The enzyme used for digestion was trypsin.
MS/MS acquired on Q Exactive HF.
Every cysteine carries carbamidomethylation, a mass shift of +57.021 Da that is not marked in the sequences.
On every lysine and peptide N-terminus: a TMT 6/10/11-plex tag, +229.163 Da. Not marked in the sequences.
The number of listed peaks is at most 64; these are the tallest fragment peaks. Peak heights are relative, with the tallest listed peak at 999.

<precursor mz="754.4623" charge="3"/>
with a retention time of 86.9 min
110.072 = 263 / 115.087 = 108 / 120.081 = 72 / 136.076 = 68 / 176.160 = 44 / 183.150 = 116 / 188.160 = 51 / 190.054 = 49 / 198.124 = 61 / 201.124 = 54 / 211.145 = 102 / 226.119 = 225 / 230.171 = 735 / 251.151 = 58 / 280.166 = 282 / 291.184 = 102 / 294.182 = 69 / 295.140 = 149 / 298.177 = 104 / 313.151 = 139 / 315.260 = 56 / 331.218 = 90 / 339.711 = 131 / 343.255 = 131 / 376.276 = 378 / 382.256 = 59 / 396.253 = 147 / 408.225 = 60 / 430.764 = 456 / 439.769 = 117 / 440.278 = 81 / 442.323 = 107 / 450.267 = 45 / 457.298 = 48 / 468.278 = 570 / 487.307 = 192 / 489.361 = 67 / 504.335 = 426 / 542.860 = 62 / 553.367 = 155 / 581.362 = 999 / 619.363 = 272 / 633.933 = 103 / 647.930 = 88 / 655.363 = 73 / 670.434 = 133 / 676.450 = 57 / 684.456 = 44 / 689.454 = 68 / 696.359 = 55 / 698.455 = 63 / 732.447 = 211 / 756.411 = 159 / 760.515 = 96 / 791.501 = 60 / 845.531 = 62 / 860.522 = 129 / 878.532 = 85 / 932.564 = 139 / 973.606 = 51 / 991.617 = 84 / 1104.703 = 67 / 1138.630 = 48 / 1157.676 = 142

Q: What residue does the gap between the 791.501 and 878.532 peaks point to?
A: gap=87.031; residue=serine (S); residue mass=87.032

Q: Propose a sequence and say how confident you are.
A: THLPLSLLPQSLLDQK
P(correct): 99%

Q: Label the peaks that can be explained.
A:
mz,ion
376.276,y1 +K
504.335,y2 +Q
619.363,y3 +D
732.447,y4 +L
845.531,y5 +L
932.564,y6 +S
1157.676,y8 +PQ
331.218,b1 +T
468.278,b2 +H
581.362,b3 +L
291.184,b3 2+
339.711,b4 2+ +P
791.501,b5 +L
396.253,b5 2+
878.532,b6 +S
439.769,b6 2+
991.617,b7 +L
1104.703,b8 +L
487.307,y2-NH3
450.267,b2-H2O
860.522,b6-H2O
430.764,b6-H2O 2+
973.606,b7-H2O
440.278,a2
553.367,a3
183.150,internal LP-CO
198.124,internal PQ-CO
201.124,internal LS
211.145,internal LP
226.119,internal PQ
251.151,internal HL
280.166,internal PLS-H2O
295.140,internal PQS-H2O
298.177,internal PLS
313.151,internal PQS
110.072,imm(H)
230.171,tag ion

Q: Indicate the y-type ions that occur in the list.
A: y1, y2, y3, y4, y5, y6 and y8.

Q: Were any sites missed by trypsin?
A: No, none.

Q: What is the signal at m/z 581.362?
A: The ion b3 gives the peak at m/z 581.362; it corresponds to the first 3 residues (THL), charge 1+.

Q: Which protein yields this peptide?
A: Sulfotransferase 1A1 (Sult1a1, P52840), residues 103 to 118 (shared; other genes: 1).